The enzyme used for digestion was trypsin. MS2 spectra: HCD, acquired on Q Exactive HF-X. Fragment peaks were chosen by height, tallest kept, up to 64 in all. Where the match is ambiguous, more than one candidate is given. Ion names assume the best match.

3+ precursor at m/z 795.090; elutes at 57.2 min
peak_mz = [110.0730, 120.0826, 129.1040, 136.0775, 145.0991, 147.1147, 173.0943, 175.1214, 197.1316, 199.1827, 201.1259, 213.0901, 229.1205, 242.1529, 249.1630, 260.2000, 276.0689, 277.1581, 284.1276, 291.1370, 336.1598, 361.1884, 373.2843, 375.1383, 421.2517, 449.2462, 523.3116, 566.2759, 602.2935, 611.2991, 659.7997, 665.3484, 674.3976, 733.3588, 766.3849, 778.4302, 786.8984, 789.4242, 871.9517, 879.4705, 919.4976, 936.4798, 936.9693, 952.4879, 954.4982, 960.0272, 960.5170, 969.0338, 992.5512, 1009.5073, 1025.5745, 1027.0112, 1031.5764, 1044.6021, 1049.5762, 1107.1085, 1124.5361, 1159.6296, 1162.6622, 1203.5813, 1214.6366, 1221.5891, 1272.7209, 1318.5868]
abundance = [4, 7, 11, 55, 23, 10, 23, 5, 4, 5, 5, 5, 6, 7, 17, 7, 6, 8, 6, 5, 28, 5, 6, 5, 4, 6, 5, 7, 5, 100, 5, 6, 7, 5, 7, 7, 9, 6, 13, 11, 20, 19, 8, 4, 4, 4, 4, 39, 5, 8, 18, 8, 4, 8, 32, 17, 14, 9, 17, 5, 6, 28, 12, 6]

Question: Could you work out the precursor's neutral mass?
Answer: Computed: 2382.248 Da. Method: (m/z − 1.00728) × 3.

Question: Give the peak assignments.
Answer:
110.0730 → immonium H
136.0775 → immonium Y
145.0991 → int. TA-CO
173.0943 → int. TA
175.1214 → y(1)
197.1316 → b(2)-H2O
201.1259 → int. DI-CO
213.0901 → int. PN[Deamidated]
229.1205 → int. DI
361.1884 → y(3)
602.2935 → y(11)-H2O++
611.2991 → y(11)++
674.3976 → y(6)
766.3849 → b(7)
789.4242 → y(7)
879.4705 → b(8)
952.4879 → y(8)
992.5512 → b(9)
1009.5073 → y(9)
1049.5762 → b(10)
1124.5361 → y(10)
1162.6622 → b(11)
1203.5813 → y(11)-H2O
1221.5891 → y(11)

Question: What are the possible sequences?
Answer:
1. LTAIHDDILGLPN[Deamidated]GYDTLVGER 99%

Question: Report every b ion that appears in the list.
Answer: b7, b8, b9, b10 and b11.

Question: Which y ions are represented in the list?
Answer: y1, y3, y6, y7, y8, y9, y10 and y11.

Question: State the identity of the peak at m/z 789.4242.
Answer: m/z 789.4242 represents y(7), namely the last 7 residues (DTLVGER), charge 1+.